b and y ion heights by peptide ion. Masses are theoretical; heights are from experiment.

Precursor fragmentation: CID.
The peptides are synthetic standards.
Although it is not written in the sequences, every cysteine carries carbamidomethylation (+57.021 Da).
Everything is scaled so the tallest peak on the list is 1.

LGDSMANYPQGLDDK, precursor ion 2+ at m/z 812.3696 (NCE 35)
262.140  0.03 y2 | 286.140  0.02 b3 | 373.172  0.03 b4 | 377.167  0.08 y3 | 468.227  0.01 y8^2+ | 490.251  0.02 y4 |
504.212  0.05 b5 | 525.249  0.01 y9^2+ | 547.272  0.16 y5 | 560.767  0.01 y10^2+ | 575.249  0.06 b6 | 626.287  0.03 y11^2+ |
669.803  0.03 y12^2+ | 675.331  0.03 y6 | 689.292  0.05 b7 | 727.317  0.02 y13^2+ | 755.828  0.03 y14^2+ | 772.384  1.00 y7 |
852.356  0.17 b8 | 935.447  0.35 y8 | 949.408  0.01 b9 | 1049.490  0.31 y9 | 1077.467  0.06 b10 | 1120.527  0.35 y10 |
1134.488  0.02 b11 | 1247.573  0.07 b12 | 1251.567  0.06 y11 | 1338.599  0.03 y12 | 1362.599  0.06 b13 | 1453.626  0.01 y13 |
1477.626  0.03 b14 | 1510.648  0.01 y14

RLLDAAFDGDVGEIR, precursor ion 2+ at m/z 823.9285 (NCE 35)
270.192  0.02 b2 | 288.203  0.23 y2 | 373.196  0.09 y7^2+ | 383.277  0.04 b3 | 394.227  0.01 b7^2+ | 417.246  0.03 y3 |
474.267  0.04 y4 | 480.251  0.01 b9^2+ | 498.303  0.75 b4 | 504.243  0.05 y9^2+ | 539.762  0.02 y10^2+ | 569.341  0.05 b5 |
573.336  1.00 y5 | 575.280  0.01 y11^2+ | 587.299  0.01 b11^2+ | 640.378  0.09 b6 | 688.362  0.12 y6 | 689.336  0.07 y13^2+ |
736.873  0.01 b14^2+ | 745.384  0.80 y7 | 787.446  0.18 b7 | 860.411  0.06 y8 | 902.473  0.98 b8 | 959.495  0.09 b9 |
1007.479  0.06 y9 | 1074.521  0.87 b10 | 1078.516  0.04 y10 | 1149.553  0.76 y11 | 1173.590  0.03 b11 | 1230.611  0.02 b12 |
1264.580  0.03 y12 | 1359.654  0.25 b13 | 1377.664  0.01 y13 | 1472.738  0.14 b14 | 1490.749  0.03 y14

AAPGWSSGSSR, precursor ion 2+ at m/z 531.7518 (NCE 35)
175.119  0.01 y1 | 240.134  0.01 b3 | 247.122  0.01 y5^2+ | 262.151  0.01 y2 | 297.156  0.01 b4 | 349.183  0.01 y3 |
406.204  0.01 y4 | 412.188  0.01 y8^2+ | 460.715  1.00 y9^2+ | 483.235  0.04 b5 | 493.237  0.02 y5 | 496.233  0.01 y10^2+ |
570.267  0.01 b6 | 580.269  0.03 y6 | 657.299  0.01 b7 | 714.321  0.01 b8 | 766.348  0.01 y7 | 801.353  0.01 b9 |
823.369  0.01 y8 | 888.385  0.01 b10 | 920.422  0.02 y9